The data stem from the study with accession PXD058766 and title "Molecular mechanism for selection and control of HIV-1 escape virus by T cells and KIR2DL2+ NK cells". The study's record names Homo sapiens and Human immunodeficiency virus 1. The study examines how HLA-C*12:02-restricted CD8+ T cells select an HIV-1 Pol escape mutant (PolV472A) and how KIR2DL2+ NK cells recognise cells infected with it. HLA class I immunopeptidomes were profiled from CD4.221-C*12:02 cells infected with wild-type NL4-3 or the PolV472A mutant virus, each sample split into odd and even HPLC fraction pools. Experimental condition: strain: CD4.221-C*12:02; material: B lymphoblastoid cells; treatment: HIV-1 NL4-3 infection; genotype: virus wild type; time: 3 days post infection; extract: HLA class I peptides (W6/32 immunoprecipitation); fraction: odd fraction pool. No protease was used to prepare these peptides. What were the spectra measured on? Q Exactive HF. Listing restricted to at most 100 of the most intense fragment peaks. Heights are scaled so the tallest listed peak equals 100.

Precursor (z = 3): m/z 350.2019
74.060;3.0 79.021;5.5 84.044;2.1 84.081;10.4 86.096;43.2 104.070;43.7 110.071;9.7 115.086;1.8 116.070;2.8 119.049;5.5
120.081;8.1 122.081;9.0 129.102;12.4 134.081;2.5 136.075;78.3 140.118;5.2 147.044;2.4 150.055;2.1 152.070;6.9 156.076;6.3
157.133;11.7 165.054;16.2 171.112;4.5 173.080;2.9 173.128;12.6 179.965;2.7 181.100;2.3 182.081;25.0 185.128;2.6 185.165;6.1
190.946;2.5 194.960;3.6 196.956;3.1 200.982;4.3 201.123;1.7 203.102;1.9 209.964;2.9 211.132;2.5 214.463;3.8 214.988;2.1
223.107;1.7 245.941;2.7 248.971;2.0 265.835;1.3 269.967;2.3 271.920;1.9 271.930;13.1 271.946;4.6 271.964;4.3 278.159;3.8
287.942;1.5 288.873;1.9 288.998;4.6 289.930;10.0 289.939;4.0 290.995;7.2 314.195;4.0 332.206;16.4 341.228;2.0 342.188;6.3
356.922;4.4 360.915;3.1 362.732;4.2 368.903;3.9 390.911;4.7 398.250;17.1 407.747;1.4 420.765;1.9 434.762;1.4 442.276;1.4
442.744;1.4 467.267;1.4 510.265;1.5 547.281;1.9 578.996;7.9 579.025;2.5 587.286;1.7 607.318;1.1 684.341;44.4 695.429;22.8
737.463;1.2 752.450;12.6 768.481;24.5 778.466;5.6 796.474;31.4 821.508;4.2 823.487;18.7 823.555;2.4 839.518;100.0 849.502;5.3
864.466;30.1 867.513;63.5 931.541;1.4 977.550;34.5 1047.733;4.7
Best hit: AIRTPRTAY
Reliability: very strong, 99%
Formula: C46H77N15O13
Calculated mass: 1047.5825 Da
Mass error: +1.3 ppm
Explained intensity: 52%
Bonds covered: 8 of 8
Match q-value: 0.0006
Taxon: Homo sapiens
Neutral mass: 1047.584 Da
Order not shown by the fragments: none
Assigned peaks: 182.081 y1+, 510.265 y4+, 607.318 y5+, 864.466 y7+, 977.550 y8+, 185.128 b2+, 341.228 b3+, 442.276 b4+, 695.429 b6+, 796.474 b7+, 867.513 b8+, 778.466 b7-H2O+, 849.502 b8-H2O+, 157.133 a2+, 768.481 a7+, 839.518 a8+, 74.060 imm(T), 86.096 imm(L/I), 136.075 imm(Y)